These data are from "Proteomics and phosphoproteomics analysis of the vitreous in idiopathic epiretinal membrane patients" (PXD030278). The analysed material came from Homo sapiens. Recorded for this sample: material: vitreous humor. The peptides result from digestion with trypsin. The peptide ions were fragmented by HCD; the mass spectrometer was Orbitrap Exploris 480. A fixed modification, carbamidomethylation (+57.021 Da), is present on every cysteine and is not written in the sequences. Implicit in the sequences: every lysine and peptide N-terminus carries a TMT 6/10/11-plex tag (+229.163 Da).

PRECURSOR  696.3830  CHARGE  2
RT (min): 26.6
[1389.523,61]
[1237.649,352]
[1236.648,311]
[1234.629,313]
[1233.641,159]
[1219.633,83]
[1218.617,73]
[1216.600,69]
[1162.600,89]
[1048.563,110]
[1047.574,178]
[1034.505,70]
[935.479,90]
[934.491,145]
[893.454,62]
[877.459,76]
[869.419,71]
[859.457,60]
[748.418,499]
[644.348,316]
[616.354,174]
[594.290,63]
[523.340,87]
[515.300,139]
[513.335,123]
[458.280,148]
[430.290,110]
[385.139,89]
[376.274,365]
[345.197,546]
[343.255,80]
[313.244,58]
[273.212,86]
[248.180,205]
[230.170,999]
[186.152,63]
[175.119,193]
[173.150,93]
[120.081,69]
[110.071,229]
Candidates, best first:
  DLGEE[-18.0106]NFK (0.85)
PTMs: dehydration on E5; Chemical formula: C57[13C]8H100N12[15N]2O19; Monoisotopic mass: 1390.7498 Da; Bond coverage: 6 of 7; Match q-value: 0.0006; Protein match: Albumin (ALB, P02768); Position in protein: 37-44; Order not fixed by the main ion series: E5-N6
Interpreted peaks: {"immonium F": 120.081, "intact tag": 230.170, "b1": 345.197, "y1": 376.274, "a2": 430.290, "b2": 458.280, "b3": 515.300, "y2": 523.340, "b4": 644.348, "y4": 748.418, "y5-H2O": 859.457, "b6": 869.419, "y5": 877.459, "y6": 934.491, "y7": 1047.574}